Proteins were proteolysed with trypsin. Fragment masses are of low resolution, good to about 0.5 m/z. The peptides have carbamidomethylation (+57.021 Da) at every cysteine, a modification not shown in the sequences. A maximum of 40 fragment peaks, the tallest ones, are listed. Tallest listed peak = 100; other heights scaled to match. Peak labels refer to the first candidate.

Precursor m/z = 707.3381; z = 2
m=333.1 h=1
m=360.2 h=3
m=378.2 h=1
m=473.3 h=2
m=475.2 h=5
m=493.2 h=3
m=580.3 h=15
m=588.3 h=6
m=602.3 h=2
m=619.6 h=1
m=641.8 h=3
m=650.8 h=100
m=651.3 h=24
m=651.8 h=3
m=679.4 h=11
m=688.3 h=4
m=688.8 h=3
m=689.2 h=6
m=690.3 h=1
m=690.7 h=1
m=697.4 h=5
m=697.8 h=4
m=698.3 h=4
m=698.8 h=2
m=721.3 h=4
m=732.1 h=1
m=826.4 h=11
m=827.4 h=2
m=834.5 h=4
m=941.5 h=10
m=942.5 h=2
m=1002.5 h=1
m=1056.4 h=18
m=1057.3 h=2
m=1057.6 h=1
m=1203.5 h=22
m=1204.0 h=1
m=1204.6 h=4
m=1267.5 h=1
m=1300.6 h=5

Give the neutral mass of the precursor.
Mass (neutral) 1412.662 Da, computed as (m/z − 1.00728) × 2.

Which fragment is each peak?
650.8 -> y11(2+), 1203.5 -> y10, 1056.4 -> y9, 580.3 -> y5, 826.4 -> y7, 679.4 -> y6, 941.5 -> y8, 588.3 -> b5, 1300.6 -> y11, 475.2 -> y4-18, 834.5 -> b7, 493.2 -> y4, 641.8 -> y11-18(2+), 473.3 -> b4, 1057.3 -> y9 iso1, 942.5 -> y8 iso1, 827.4 -> y7 iso1

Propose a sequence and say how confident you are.
1. IPFDDFVSCSVK (0.99)

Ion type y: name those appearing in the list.
y4, y5, y6, y7, y8, y9, y10 and y11.

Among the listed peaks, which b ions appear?
b4, b5 and b7.

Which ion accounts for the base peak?
The ion observed at m/z 650.8 is y11(2+). It represents the last 11 residues (PFDDFVSCSVK), charge 2+.